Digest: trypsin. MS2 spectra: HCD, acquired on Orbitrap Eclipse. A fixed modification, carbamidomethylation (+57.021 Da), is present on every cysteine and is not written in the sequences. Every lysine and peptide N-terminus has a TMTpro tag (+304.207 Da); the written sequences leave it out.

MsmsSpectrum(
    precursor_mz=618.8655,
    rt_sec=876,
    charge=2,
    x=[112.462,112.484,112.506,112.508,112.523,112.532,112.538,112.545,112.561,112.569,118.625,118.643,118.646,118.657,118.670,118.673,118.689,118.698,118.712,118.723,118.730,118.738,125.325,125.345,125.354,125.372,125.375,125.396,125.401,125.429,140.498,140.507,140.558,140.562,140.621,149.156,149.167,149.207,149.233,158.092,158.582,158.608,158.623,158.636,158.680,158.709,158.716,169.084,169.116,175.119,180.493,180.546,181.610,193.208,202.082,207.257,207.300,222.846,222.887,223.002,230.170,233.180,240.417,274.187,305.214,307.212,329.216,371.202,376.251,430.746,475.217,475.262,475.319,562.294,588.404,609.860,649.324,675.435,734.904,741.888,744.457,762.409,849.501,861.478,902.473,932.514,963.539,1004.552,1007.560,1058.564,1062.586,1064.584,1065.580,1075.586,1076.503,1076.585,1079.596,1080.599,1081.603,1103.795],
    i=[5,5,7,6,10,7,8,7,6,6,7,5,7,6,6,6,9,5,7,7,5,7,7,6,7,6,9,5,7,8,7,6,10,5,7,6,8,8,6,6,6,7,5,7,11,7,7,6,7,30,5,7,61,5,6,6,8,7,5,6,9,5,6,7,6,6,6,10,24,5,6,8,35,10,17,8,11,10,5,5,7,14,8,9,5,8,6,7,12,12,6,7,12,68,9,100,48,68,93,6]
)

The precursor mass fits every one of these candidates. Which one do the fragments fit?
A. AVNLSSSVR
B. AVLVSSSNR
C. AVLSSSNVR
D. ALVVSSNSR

C: AVLSSSNVR. For the b and y ions, the match counts are 7 for A, 7 for B, 13 for C and 5 for D.

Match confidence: 0.99
What each peak is:
| m/z | ion |
|---|---|
| 158.092 | y1-17 |
| 175.119 | y1 |
| 274.187 | y2 |
| 305.214 | cleaved tag |
| 371.202 | y3-17 |
| 376.251 | b1 |
| 475.262 | y4 |
| 475.319 | b2 |
| 562.294 | y5 |
| 588.404 | b3 |
| 609.860 | precursor-18^2 |
| 649.324 | y6 |
| 675.435 | b4 |
| 744.457 | b5-18 |
| 762.409 | y7 |
| 849.501 | b6 |
| 861.478 | y8 |
| 963.539 | b7 |